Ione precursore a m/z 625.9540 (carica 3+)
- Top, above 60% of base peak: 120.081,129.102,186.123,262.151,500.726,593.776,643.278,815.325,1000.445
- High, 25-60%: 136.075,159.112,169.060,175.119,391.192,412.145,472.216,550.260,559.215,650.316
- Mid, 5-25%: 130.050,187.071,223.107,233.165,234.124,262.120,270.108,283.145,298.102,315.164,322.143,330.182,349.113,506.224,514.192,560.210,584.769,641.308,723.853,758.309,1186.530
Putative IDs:
* EGENFLSVGKGDHDESR: 99%
PTMs: none
Formula: C77H118N24O31
Calculated mass: 1874.8395 Da
Intensity explained: 78%
Cleavages seen: 14 of 16
Protein match: CRA domain-containing protein, putative (PF3D7_0830400, Q8IBD0)
Protein positions: 57-73
Residues the ladder does not order: E1-G2, E3-N4
Fragment annotation: 120.08 = imm. F, 169.06 = b2-H2O, 175.12 = y1, 186.12 = int. GK, 187.07 = b2, 234.12 = int. NF-CO, 262.12 = int. NF, 262.15 = y2, 298.10 = b3-H2O, 322.14 = y5²⁺, 391.19 = y3, 412.15 = b4-H2O, 472.22 = y8²⁺, 500.73 = y9²⁺, 506.22 = y4, 550.26 = y10²⁺, 559.22 = b5-H2O, 584.77 = y11-H2O²⁺, 593.78 = y11²⁺, 641.31 = y12-H2O²⁺, 643.28 = y5, 650.32 = y12²⁺, 723.85 = y13²⁺, 758.31 = y6, 815.33 = y7, 1000.45 = y9, 1186.53 = y11

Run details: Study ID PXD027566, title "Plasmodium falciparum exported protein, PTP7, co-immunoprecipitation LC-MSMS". Sample species: Plasmodium falciparum 3D7. Sample details: material: infected red blood cells, mid-trophozoite stage; genotype: PTP7-GFP endogenous tag; treatment: GFP-Trap pull-down of PTP7-GFP; time: mid-trophozoite stage; medium: RPMI 1640 with human serum and AlbuMAX II, human red blood cells; extract: co-immunoprecipitation eluate (GFP-Trap). Protease for the digest: trypsin. Instrument = Q Exactive HF.